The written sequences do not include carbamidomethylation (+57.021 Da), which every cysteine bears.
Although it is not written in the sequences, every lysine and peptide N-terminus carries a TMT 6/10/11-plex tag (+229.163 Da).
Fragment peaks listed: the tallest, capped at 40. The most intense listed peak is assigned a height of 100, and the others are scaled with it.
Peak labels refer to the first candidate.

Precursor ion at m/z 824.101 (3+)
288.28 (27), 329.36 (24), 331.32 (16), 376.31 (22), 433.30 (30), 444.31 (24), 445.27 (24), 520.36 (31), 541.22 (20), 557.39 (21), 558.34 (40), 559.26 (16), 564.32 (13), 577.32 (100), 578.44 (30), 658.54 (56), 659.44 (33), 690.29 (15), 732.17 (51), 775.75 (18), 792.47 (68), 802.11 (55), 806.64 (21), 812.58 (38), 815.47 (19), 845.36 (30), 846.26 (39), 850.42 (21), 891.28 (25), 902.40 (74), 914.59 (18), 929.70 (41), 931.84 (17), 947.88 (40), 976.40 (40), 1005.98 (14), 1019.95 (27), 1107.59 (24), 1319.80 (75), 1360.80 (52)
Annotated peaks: y1 = 376.31, y2 = 433.30, y3 = 520.36, y4 = 577.32, y5 = 690.29, y6 = 850.42, b1 = 331.32, b5 = 845.36, b9++ = 658.54, b11++ = 775.75, b13++ = 891.28, b14++ = 947.88, b15++ = 976.40, b16++ = 1019.95, b12-H2O++ = 802.11, b10++ or b4 = 732.17
ID: TQCLINQDLFSACIGSGK
Match probability: 99%
Explained intensity: 43%; Bonds covered: 10 of 17; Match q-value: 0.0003; Neutral mass: 2469.281 Da

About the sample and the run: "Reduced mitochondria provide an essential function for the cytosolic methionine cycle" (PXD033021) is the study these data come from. Organism: Paratrimastix pyriformis. Recorded for this sample: material: cells; tmt channels: differential centrifugation subcellular fractions (LOPIT). Protease for the digest: trypsin. Spectra were recorded on Orbitrap Fusion using CID fragmentation. Fragment masses are of low resolution, good to about 0.5 m/z.